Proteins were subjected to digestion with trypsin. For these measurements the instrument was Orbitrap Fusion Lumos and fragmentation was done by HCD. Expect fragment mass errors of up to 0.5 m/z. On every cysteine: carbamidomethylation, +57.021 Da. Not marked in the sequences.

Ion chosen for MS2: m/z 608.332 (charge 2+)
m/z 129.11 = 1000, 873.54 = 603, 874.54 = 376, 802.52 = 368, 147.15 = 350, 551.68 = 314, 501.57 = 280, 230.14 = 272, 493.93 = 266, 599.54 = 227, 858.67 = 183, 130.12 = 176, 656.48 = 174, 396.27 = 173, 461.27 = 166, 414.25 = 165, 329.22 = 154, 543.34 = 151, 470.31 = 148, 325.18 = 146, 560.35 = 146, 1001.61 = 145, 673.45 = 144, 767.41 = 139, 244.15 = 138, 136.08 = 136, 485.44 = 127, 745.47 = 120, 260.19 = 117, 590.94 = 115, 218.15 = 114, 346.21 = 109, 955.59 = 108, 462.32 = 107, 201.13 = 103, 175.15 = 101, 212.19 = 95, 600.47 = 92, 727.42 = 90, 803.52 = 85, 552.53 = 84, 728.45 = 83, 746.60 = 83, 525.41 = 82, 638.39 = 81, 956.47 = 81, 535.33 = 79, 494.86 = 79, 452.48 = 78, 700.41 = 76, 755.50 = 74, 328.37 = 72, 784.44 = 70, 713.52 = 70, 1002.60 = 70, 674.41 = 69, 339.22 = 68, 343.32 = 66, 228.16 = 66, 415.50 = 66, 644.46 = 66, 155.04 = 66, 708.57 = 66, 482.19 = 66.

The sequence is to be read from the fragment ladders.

Taking the precursor at m/z 608.332 with its charge of 2+, we get a neutral mass of 1214.649 Da.

Take water plus a proton (19.018) as the start and read the y series from the C-terminus:
y1 147.15: +128.13 = K/Q
y2 218.15: +71.00 = A
y3 346.21: +128.06 = K/Q
y4 461.27: +115.06 = D
y5 560.35: +99.08 = V
y6 673.45: +113.10 = L/I
y7 802.52: +129.07 = E
y8 873.54: +71.02 = A
y9 1001.61: +128.07 = K/Q
From the last y ion to the intact peptide (MH+): 214.05 = maybe D + V, or L/I + T; order not shown

We read the b series from the N-terminus, starting from a proton (1.007):
b? 343.32: +342.31 = maybe R + W; order not shown
b? 414.25: +70.93 = A
b? 543.34: +129.09 = E
b? 656.48: +113.14 = L/I
b? 755.50: +99.02 = V

What the steps support is <gap 214.05>(K/Q)AELVD(K/Q)A(K/Q); they leave the rest open. Any L could be I.

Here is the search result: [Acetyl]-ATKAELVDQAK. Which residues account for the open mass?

[Acetyl]-AT weighs 214.095, for the gap of 214.05.
The peptide's calculated mass is 1214.651 Da.

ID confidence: almost certain, 99%
Peak labels: y1-H2O 129.11, y1 147.15, y2-NH3 201.13, y2 218.15, b3-H2O 325.18, y3-NH3 329.22, b3 343.32, y3 346.21, b4-H2O 396.27, b4 414.25, y4 461.27, y9++ 501.57, b5-H2O 525.41, b10++ 535.33, b5 543.34, y10++ 551.68, y5 560.35, precursor-H2O++ 599.54, b6-H2O 638.39, b6 656.48, y6 673.45, y6 isotope 674.41, b7 755.50, y7-H2O 784.44, y7 802.52, y7 isotope 803.52, y8 873.54, y8 isotope 874.54, y9 1001.61, y9 isotope 1002.60